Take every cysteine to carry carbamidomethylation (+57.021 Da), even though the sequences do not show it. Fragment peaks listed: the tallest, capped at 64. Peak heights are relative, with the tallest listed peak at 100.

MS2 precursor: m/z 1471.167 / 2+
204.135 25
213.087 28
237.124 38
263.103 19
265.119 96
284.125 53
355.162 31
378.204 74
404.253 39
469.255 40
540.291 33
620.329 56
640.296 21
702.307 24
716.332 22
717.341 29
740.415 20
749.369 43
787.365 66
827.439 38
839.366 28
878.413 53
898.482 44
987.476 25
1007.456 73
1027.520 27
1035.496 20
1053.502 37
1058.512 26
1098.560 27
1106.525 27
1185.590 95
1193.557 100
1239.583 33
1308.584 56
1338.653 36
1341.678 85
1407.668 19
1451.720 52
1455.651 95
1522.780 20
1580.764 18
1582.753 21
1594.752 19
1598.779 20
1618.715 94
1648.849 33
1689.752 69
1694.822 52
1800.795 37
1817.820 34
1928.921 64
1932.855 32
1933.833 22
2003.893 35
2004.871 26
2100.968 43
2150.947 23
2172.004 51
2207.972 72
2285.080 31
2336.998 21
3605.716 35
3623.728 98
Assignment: TYLLNEGFADQAYFDSVEEESESLGK (99%)
Modified residues: none; Molecular formula: C130H189N29O49; Calculated mass: 2940.3189 Da; Explained intensity: 45%; Backbone bonds with an ion: 20 of 25; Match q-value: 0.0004; Species: Streptomyces rimosus; Stretches of unproven order: T1-Y2, L4-N5, S21-E22, S23-L24, G25-K26
Assignments: {"y2": 204.135, "y4": 404.253, "y6": 620.329, "y7": 749.369, "y8": 878.413, "y9": 1007.456, "y10": 1106.525, "y11": 1193.557, "y12": 1308.584, "y13": 1455.651, "y14": 1618.715, "y15": 1689.752, "y16": 1817.820, "y17": 1932.855, "y18": 2003.893, "y19": 2150.947, "y20": 2207.972, "y21": 2336.998, "b2": 265.119, "b3": 378.204, "y16-NH3": 1800.795, "b6-NH3": 717.341, "a2": 237.124, "int(FD)": 263.103}

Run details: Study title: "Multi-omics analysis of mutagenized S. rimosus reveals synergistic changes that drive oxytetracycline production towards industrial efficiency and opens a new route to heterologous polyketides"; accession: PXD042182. The sample analysed here came from Streptomyces rimosus subsp. rimosus. Glass-bead lysis in ammonium bicarbonate, trifluoroethanol, DTT/iodoacetamide, trypsin digestion, SepPak cleanup; nanoLC C18 67 min gradient on Q Exactive Plus, data-dependent top 10 HCD; MaxQuant label-free quantification. Protease for the digest: trypsin. Peaks come from MaxQuant's processed lists, in which most multiply charged fragments are given as 1+.